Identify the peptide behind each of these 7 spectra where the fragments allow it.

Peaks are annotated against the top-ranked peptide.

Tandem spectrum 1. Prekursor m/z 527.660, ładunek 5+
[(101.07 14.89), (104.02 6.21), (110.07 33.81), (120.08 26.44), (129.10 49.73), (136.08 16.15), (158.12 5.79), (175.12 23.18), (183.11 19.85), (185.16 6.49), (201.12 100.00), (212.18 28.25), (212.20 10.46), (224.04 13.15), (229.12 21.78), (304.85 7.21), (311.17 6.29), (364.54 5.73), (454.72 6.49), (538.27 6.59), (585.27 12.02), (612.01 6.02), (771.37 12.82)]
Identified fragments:
- 175.12: y1 +R
- 585.27: y5
- 771.37: y7 +SV
- 454.72: y8^2+ +H
- 229.12: b2 +DL
- 201.12: a2
- 101.07: imm Q
- 110.07: imm H
- 120.08: imm F
Candidates:
1. DLQEAGVLFKIEDHMHSVGHSER (tentative, 60%)

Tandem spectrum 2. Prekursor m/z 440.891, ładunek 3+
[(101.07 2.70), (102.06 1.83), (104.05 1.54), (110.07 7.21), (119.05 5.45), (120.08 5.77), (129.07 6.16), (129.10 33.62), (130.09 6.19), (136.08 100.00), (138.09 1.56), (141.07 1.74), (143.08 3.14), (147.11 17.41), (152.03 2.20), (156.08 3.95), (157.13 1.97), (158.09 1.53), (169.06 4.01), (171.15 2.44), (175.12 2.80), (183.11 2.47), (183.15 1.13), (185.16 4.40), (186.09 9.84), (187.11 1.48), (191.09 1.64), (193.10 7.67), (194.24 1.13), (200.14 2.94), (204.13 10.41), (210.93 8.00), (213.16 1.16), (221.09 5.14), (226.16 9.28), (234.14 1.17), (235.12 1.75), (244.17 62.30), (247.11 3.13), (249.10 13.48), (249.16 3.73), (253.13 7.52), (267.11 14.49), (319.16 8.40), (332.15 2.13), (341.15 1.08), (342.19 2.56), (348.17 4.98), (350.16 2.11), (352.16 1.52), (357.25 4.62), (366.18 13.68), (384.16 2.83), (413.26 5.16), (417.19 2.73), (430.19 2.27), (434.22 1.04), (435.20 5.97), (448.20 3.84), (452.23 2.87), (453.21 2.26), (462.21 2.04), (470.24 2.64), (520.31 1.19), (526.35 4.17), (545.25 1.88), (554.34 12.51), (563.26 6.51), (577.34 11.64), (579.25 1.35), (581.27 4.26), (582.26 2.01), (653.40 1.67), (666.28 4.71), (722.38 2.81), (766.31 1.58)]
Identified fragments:
- 147.11: y1 +K
- 244.17: y2 +P
- 357.25: y3 +I
- 520.31: y4 +Y
- 577.34: y5 +G
- 267.11: b2 +EH
- 366.18: b3 +V
- 453.21: b4 +S
- 581.27: b5 +Q
- 129.10: y1-H2O
- 130.09: y1-NH3
- 226.16: y2-H2O
- 249.10: b2-H2O
- 348.17: b3-H2O
- 435.20: b4-H2O
- 563.26: b5-H2O
- 102.06: a1
- 187.11: internal-VS
- 384.16: internal-YGY
- 452.23: internal-HVSQ
- 101.07: imm Q
- 110.07: imm H
- 136.08: imm Y
Candidates:
1. EHVSQYGYIPK (firm, 99%)
Bond coverage: 9 of 10 | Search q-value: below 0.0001 | Protein: Maltose-6'-phosphate glucosidase (glvA, P54716) | Organism: Bacillus subtilis

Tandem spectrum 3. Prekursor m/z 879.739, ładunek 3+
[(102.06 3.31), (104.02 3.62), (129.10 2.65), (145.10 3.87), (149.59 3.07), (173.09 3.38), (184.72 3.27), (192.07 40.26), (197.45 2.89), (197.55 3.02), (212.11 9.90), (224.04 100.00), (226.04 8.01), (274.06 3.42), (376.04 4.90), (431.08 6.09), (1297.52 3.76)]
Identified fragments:
- 173.09: b2 +TA
- 145.10: a2
- 102.06: imm E
Candidates:
1. TAEAIKM(ox)EIGSAEAPEESDNMEIR (speculative, 30%)
2. TAEAIKMEIGSAEAPEESDNM(ox)EIR (speculative, 30%)
Same sequence; the site is what is uncertain.

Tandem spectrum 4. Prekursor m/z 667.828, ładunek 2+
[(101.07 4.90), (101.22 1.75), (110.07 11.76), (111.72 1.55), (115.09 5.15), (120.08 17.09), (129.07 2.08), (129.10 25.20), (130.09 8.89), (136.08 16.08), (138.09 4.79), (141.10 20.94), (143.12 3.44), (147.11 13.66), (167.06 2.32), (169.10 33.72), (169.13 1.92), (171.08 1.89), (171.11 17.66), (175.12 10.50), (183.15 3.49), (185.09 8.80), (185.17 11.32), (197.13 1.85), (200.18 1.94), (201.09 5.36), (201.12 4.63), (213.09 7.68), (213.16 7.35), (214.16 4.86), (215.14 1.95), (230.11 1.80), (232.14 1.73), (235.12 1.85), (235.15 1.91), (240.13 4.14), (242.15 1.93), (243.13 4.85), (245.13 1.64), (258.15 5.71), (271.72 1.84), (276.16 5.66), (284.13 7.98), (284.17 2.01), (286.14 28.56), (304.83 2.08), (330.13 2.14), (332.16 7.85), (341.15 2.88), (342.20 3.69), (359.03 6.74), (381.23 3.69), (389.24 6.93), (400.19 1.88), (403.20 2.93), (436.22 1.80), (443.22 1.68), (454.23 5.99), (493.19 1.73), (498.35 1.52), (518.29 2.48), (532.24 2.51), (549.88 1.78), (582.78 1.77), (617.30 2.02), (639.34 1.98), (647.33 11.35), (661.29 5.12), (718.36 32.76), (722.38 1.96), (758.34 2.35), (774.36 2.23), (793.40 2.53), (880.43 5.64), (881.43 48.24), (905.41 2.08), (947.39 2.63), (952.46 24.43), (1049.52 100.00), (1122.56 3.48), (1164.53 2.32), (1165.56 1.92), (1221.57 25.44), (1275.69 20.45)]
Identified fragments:
- 147.11: y1 +K
- 276.16: y2 +E
- 389.24: y3 +L
- 518.29: y4 +E
- 647.33: y5 +E
- 718.36: y6 +A
- 881.43: y7 +Y
- 952.46: y8 +A
- 1049.52: y9 +P
- 1164.53: y10 +D
- 582.78: y10^2+
- 1221.57: y11 +G
- 171.11: b2 +IG
- 286.14: b3 +D
- 454.23: b5 +PA
- 129.10: y1-H2O
- 130.09: y1-NH3
- 436.22: b5-H2O
- 143.12: a2
- 258.15: a3
- 141.10: internal-PA-CO
- 169.10: internal-PA
- 185.09: internal-DP-CO
- 201.09: internal-AE
- 213.09: internal-DP
- 215.14: internal-EL-CO
- 243.13: internal-EL
- 284.13: internal-DPA
- 330.13: internal-AEE
- 332.16: internal-PAY
- 403.20: internal-PAYA
- 493.19: internal-YAEE
- 532.24: internal-PAYAE
- 661.29: internal-PAYAEE
- 136.08: imm Y
Candidates:
1. IGDPAYAEELEK (firm, 99%)
Bond coverage: 11 of 11 | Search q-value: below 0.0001 | Protein: Epoxyqueuosine reductase (queG, P97030) | Organism: Bacillus subtilis

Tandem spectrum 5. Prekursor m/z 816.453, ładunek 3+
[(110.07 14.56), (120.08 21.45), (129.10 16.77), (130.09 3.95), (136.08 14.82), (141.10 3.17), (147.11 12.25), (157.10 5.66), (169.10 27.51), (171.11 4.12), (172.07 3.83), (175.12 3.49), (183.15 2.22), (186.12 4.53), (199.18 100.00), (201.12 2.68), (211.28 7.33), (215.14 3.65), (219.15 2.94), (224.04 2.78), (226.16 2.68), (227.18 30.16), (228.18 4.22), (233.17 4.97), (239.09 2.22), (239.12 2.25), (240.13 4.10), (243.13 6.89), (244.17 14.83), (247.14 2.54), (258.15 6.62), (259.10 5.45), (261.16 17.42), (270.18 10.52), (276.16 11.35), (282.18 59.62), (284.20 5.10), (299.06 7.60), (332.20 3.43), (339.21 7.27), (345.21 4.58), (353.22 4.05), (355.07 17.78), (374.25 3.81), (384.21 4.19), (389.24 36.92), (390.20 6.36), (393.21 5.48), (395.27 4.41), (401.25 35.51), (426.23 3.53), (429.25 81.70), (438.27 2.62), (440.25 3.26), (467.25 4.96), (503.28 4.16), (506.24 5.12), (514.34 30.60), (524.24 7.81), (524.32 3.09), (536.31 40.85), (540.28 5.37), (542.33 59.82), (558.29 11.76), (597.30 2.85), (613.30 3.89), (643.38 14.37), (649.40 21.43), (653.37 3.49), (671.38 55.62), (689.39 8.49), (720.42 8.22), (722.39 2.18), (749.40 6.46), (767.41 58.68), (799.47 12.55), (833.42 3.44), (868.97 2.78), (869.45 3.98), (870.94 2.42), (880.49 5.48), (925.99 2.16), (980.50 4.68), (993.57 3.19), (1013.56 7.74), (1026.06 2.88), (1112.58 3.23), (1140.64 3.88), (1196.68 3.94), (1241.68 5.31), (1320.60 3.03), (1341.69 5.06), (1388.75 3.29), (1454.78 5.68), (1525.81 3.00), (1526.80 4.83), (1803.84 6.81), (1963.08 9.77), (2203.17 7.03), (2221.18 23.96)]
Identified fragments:
- 147.11: y1 +K
- 244.17: y2 +P
- 345.21: y3 +T
- 767.41: y7
- 384.21: y7^2+
- 880.49: y8 +I
- 993.57: y9 +L
- 1140.64: y10 +F
- 1241.68: y11 +T
- 1388.75: y12 +F
- 1525.81: y13 +H
- 1963.08: y17
- 2221.18: y20 +GNS
- 227.18: b2 +LL
- 284.20: b3 +G
- 1454.78: b13
- 129.10: y1-H2O
- 130.09: y1-NH3
- 226.16: y2-H2O
- 749.40: y7-H2O
- 2203.17: y20-H2O
- 467.25: b5-H2O
- 199.18: a2
- 259.10: internal-GNS
- 339.21: internal-PLQ
- 374.25: internal-FLI
- 438.27: internal-PLQV
- 722.39: internal-PLQVHF
- 110.07: imm H
- 120.08: imm F
- 228.18: b2 iso1
Candidates:
1. LLGNSPLQVHFTFLIPSTHTPK (firm, 99%)
Bond coverage: 13 of 21 | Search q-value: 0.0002 | Protein: Homoserine O-acetyltransferase (metAA, P54167) | Organism: Bacillus subtilis

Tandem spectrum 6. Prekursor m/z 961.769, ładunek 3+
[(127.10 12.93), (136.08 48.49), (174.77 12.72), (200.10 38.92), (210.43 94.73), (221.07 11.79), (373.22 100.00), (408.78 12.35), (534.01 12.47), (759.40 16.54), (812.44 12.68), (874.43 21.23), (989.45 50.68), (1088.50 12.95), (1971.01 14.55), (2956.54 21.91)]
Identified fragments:
- 373.22: y3 +PTR
- 759.40: y7
- 874.43: y8 +D
- 989.45: y9 +D
- 200.10: b2 +AQ
- 136.08: imm Y
Candidates:
1. AQNLYEDQNAALADDYVDDGESLPTR (tentative, 60%)

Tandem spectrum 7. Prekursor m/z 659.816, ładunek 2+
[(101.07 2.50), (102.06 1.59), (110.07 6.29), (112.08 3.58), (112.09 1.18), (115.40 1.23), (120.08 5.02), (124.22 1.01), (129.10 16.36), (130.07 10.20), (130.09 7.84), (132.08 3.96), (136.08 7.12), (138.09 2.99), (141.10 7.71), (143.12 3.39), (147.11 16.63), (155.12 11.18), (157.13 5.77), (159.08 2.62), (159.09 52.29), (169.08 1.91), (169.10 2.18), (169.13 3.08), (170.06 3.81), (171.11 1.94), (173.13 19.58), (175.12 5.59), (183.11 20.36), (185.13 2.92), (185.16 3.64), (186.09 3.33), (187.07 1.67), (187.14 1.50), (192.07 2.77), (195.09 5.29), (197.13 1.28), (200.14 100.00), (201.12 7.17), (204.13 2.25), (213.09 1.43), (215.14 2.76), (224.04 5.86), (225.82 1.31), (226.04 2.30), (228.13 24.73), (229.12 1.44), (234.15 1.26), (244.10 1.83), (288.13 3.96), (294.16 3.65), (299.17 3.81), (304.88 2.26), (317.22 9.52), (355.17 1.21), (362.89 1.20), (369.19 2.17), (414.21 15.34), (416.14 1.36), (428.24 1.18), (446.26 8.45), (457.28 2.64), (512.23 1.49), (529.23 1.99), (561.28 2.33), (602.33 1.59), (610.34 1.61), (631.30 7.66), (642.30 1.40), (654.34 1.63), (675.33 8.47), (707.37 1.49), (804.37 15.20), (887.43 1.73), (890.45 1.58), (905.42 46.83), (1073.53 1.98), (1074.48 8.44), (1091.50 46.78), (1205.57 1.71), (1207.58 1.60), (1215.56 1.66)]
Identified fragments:
- 147.11: y1 +K
- 317.22: y3 +GI
- 446.26: y4 +E
- 561.28: y5 +D
- 675.33: y6 +N
- 804.37: y7 +E
- 905.42: y8 +T
- 1091.50: y9 +W
- 228.13: b2 +NL
- 414.21: b3 +W
- 129.10: y1-H2O
- 130.09: y1-NH3
- 1074.48: y9-NH3
- 200.14: a2
- 143.12: internal-GI-CO
- 159.08: internal-EG-CO
- 171.11: internal-GI
- 187.07: internal-EG
- 288.13: internal-WT
- 416.14: internal-NDEG
- 102.06: imm E
- 159.09: imm W
Candidates:
1. NLWTENDEGIK (firm, 99%)
Bond coverage: 8 of 10 | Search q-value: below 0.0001 | Protein: ATP-dependent DNA helicase PcrA (pcrA, O34580) | Organism: Bacillus subtilis

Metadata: The sample was obtained from Bacillus subtilis subsp. subtilis str. 168. Protease used: trypsin. Mass spectrometer: Q Exactive.